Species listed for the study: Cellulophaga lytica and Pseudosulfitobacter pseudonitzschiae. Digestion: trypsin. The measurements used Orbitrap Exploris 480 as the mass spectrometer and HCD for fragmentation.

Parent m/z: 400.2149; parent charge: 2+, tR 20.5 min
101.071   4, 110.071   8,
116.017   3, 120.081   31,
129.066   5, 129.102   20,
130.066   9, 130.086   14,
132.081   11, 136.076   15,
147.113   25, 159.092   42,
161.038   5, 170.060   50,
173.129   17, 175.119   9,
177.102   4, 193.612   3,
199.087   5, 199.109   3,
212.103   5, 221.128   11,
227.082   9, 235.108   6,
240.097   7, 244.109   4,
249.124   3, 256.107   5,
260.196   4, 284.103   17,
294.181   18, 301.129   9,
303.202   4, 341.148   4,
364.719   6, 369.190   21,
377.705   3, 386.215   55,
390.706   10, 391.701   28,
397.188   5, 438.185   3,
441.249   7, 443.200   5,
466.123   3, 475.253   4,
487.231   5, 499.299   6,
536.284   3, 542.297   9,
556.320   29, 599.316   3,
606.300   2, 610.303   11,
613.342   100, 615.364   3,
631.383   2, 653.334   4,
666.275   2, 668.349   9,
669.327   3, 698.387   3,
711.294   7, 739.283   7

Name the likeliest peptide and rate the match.
WGGIPNR 99%

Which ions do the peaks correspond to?
175.119 y(1) +R; 386.215 y(3) +PN; 499.299 y(4) +I; 556.320 y(5) +G; 613.342 y(6) +G; 244.109 b(2) +WG; 301.129 b(3) +G; 369.190 y(3)-17; 391.701 precursor-17^2; 212.103 int(PN); 159.092 imm. W

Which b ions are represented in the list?
b2 and b3.

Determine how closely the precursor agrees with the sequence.
Against the calculated m/z of 400.2141, the error is +2.0 ppm.

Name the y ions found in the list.
y1, y3, y4, y5 and y6.

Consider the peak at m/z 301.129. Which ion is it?
Ion: b(3). m/z: 301.129. Corresponds to the first 3 residues (WGG), charge 1+.